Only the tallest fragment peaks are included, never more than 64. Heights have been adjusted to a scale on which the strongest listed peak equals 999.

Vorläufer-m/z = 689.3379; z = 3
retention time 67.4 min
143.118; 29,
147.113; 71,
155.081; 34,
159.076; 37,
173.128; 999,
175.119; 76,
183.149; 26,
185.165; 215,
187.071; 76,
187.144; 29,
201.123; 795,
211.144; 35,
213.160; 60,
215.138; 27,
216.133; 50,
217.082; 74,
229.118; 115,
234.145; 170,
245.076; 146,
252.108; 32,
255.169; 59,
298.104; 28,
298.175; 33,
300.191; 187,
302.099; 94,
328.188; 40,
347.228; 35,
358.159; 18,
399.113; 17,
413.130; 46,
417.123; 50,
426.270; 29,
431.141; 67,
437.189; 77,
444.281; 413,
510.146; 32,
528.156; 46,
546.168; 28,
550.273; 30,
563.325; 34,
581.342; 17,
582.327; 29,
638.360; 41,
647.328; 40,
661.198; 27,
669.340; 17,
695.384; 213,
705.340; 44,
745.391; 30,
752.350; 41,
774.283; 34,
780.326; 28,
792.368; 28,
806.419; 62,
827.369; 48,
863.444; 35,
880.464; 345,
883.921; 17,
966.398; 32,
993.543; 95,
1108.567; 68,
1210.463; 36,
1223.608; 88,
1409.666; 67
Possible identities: {"SLVIDEGEDDLGQGGHPLSK": "99%"}
PTMs: none | Precursor mass error: -2.2 ppm | Share of listed intensity explained: 85% | Cleavages seen: 15 of 19 | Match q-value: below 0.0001 | Protein match: Copper chaperone for superoxide dismutase (CCS, F6UQH5) | Organism: Equus caballus | Neutral mass: 2064.992 Da | Residues whose order the peaks leave open: S1-L2, D5-E6, G7-E8, G12-Q13
Peak assignments:
| m/z | ion |
|---|---|
| 173.13 | a2 |
| 201.12 | b2 |
| 444.28 | y4 |
| 880.46 | y9 |
| 185.17 | int LV-CO |
| 695.38 | y7 |
| 300.19 | b3 |
| 234.15 | y2 |
| 245.08 | int DE |
| 229.12 | int ID |
| 993.54 | y10 |
| 302.10 | int DEG |
| 1223.61 | y12 |
| 187.07 | int EG |
| 217.08 | int DE-CO |
| 147.11 | y1 |
| 1108.57 | y11 |
| 1409.67 | y14 |
| 431.14 | int DEGE |
| 806.42 | y8-NH3 |
| 213.16 | int LV |
| 417.12 | int GEDD |
| 216.13 | y2-H2O |
| 827.37 | y16++ |
| 705.34 | y14++ |
| 638.36 | y6 |
| 328.19 | int VID |
| 159.08 | int EG-CO |
| 863.44 | y9-NH3 |
| 211.14 | int PL |
| 347.23 | y3 |
| 563.33 | y5-H2O |
| 298.18 | int PLS |
| 252.11 | int GGH |
| 426.27 | y4-H2O |
| 183.15 | int PL-CO |
| 358.16 | int IDE |
| 883.92 | y17++ |
| 581.34 | y5 |

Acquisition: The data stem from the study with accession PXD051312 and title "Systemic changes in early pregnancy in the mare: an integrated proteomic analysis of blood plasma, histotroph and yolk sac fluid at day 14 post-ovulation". The specimen is from Equus caballus. Proteins were proteolysed with trypsin. The experiment used HCD for fragmentation.